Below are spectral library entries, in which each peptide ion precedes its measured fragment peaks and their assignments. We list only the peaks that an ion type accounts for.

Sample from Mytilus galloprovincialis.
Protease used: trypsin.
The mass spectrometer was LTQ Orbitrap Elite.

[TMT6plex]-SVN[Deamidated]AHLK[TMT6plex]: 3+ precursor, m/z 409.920
• 110.071 100 Imm-H
• 531.297 76 b3
• 489.359 73 y2
• 602.334 58 b4
• 376.275 54 y1
• 230.170 25 tag ion
• 416.270 10 b2
• 317.202 9 b1
• 626.417 7 y3
• 574.337 7 a4
• 209.103 6 int AH
• 223.155 6 int HL-CO
• 251.150 5 int HL
• 181.108 4 int AH-CO
• 289.207 4 a1
• 388.275 4 a2
• 711.395 2 a5
• 739.392 2 b5
• 313.713 1 y3++
Confidence: near certain

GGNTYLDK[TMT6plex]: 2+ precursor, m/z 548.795
• 604.386 100 y3
• 376.276 79 y1
• 491.303 64 y2
• 230.170 39 tag ion
• 767.450 32 y4
• 136.076 29 Imm-Y
• 229.093 17 b3
• 312.129 14 b4-H2O
• 868.495 10 y5
• 115.050 9 b2
• 330.142 8 b4
Confidence: near certain